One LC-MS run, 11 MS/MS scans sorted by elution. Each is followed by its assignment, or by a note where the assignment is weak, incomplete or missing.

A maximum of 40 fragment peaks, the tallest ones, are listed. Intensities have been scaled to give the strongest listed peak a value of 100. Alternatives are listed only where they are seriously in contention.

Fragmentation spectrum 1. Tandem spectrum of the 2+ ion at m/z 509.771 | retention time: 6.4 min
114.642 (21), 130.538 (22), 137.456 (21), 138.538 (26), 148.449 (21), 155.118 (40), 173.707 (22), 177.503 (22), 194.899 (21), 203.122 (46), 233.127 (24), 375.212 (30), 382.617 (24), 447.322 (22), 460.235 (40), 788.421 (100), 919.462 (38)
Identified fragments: 788.421 = y6; 919.462 = y7; 460.235 = y7^2+; 203.122 = a2
Top hit: VMNEELKR [40%]; alternatively none of these [60%]

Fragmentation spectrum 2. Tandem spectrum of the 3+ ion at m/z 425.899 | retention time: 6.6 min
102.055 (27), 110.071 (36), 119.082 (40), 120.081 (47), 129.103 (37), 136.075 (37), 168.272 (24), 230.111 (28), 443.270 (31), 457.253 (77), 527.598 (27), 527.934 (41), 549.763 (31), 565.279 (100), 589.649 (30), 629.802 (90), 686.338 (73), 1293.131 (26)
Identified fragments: -
Top hit: unidentified

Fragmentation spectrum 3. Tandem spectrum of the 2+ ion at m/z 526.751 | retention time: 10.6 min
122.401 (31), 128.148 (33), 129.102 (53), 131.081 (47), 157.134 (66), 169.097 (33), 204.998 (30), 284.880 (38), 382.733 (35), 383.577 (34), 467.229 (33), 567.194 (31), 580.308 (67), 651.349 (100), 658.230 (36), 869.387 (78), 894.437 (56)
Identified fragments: 467.229 = y3; 580.308 = y4; 651.349 = y5; 894.437 = y7; 131.081 = a2
Top hit: SADQALYER [85%]; alternatively none of these [15%]
Bond coverage: 4 of 8

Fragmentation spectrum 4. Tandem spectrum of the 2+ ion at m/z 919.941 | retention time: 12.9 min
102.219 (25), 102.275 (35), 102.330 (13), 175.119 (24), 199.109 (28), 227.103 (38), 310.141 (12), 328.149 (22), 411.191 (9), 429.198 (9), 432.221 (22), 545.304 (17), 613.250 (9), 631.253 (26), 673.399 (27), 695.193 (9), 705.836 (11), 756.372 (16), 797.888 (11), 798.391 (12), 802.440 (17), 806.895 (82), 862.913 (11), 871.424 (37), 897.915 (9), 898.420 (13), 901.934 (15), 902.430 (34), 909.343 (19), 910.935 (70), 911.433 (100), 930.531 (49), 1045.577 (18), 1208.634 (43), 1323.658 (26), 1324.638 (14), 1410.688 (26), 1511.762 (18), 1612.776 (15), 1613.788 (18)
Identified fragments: -
Top hit: no peptide assigned

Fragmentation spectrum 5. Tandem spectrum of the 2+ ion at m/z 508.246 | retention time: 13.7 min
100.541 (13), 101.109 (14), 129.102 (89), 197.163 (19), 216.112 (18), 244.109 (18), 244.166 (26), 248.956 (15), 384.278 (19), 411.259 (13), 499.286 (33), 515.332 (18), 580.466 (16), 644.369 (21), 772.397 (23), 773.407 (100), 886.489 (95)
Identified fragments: 244.166 = y2; 772.397 = y7; 244.109 = b2; 129.102 = y1-H2O; 216.112 = a2; 101.109 = immonium K
Top hit: GWDEQGVPK [60%]; alternatively none of these [40%]

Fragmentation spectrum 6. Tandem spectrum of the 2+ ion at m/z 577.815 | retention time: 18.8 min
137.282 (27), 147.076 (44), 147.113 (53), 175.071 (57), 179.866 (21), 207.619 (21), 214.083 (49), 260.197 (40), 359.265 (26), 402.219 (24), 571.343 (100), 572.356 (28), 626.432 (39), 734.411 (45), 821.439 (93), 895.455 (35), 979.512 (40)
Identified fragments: -
Top hit: no peptide assigned
Several fragments fit a peptide of similar m/z: SSGTSYPDVLK/2 at m/z 577.29, with 147.113 = y1; 175.071 = b2; 260.197 = y2; 359.265 = y3; 571.343 = y5; 734.411 = y6; 821.439 = y7; 979.512 = y9

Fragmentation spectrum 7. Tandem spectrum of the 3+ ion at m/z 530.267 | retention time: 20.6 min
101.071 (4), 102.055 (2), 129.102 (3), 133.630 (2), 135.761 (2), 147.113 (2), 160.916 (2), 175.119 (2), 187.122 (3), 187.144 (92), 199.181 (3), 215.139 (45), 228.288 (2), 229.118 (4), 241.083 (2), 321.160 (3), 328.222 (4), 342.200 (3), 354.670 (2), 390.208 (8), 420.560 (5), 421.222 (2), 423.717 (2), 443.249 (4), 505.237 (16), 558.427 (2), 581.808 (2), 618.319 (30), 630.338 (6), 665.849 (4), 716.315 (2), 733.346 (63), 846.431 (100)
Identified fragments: 147.113 = y1; 581.808 = y10^2+; 630.338 = y11^2+; 420.560 = y11^3+; 665.849 = y12^2+; 129.102 = y1-H2O; 241.083 = b2-H2O; 102.055 = a1
Top hit: EEAPNDEVSKLVMK [85%]; alternatively none of these [15%]
Bond coverage: 4 of 13
Probably mixed in: TLLDIDNTR/2 at m/z 530.78, with 175.119 = y1; 215.139 = b2; 328.222 = b3; 390.208 = y3; 443.249 = b4; 505.237 = y4; 618.319 = y5; 733.346 = y6; 846.431 = y7

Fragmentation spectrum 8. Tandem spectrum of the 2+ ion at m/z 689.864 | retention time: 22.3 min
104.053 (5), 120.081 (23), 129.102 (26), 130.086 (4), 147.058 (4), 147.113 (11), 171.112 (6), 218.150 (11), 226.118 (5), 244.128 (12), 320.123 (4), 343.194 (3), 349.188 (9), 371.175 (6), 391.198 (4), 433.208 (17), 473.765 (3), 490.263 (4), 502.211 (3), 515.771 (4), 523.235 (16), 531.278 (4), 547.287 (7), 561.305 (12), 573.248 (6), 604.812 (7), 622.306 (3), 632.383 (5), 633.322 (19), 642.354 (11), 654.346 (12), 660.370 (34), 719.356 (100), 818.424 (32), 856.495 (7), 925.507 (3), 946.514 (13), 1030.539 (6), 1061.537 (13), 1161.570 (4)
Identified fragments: -
Top hit: none found

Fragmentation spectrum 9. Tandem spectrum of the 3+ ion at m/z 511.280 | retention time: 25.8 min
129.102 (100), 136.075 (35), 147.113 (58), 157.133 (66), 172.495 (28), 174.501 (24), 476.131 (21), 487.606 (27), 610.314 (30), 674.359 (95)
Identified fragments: 147.113 = y1; 610.314 = y9^2+; 674.359 = y10^2+; 129.102 = y1-H2O; 157.133 = a2
Top hit: ALKERPWEEFVK [90%]
Bond coverage: 3 of 11

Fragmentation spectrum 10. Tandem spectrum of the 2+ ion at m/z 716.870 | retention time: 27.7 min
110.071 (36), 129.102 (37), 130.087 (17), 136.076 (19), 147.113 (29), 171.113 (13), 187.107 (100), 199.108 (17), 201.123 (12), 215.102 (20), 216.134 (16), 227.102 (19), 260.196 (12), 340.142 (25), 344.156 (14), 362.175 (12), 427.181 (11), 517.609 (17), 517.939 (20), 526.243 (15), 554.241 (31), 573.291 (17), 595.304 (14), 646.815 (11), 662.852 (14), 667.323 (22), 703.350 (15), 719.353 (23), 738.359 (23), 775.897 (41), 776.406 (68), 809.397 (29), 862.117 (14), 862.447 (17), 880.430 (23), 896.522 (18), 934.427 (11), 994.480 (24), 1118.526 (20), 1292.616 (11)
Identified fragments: -
Top hit: unknown
Several fragments fit a peptide of similar m/z: DVAMHIAAANPTYVSKEEVPEAEVEHEKEILK/5 at m/z 716.16, with 147.113 = y1; 215.102 = b2; 260.196 = y2; 554.241 = b5; 667.323 = b6; 738.359 = b7; 809.397 = b8; 880.430 = b9; 896.522 = y7; 994.480 = b10

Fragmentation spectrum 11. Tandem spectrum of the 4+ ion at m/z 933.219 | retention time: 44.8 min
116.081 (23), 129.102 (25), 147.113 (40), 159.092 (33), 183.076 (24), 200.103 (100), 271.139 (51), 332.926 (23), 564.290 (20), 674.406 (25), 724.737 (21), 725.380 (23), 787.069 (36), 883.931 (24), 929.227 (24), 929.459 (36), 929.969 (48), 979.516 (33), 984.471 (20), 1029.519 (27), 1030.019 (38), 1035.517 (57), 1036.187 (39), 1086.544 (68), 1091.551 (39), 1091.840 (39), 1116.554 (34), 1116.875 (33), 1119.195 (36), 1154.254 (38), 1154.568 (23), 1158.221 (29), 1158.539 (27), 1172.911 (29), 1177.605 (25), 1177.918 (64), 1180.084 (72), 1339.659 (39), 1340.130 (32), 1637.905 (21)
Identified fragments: 147.113 = y1; 674.406 = y6; 929.459 = y16^2+; 1029.519 = y18^2+; 1086.544 = y19^2+; 1177.605 = y30^3+; 200.103 = b2; 271.139 = b3; 129.102 = y1-H2O; 183.076 = b2-NH3; 1180.084 = b20-NH3^2+; 159.092 = immonium W; 1030.019 = y18^2+ M+1
Top hit: AQALENPKMEFIWNTVAERFEGDEHLDTVVLK [60%]; alternatively none of these [40%]

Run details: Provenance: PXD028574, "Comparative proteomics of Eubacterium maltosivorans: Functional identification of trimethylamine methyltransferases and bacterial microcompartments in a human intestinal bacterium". Species sampled: Eubacterium maltosivorans. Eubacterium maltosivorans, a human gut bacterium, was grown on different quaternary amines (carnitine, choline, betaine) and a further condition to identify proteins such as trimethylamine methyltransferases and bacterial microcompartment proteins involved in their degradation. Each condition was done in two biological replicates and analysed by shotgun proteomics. Cell pellets were sonicated, reduced (DTT), denatured (urea), alkylated (acrylamide), cleaned up by PAC on speedbeads, trypsin-digested overnight; peptides analysed by nanoLC-MS/MS on an Orbitrap Exploris 480. Protease: trypsin. Mass spectrometer Orbitrap Exploris 480, fragmentation HCD.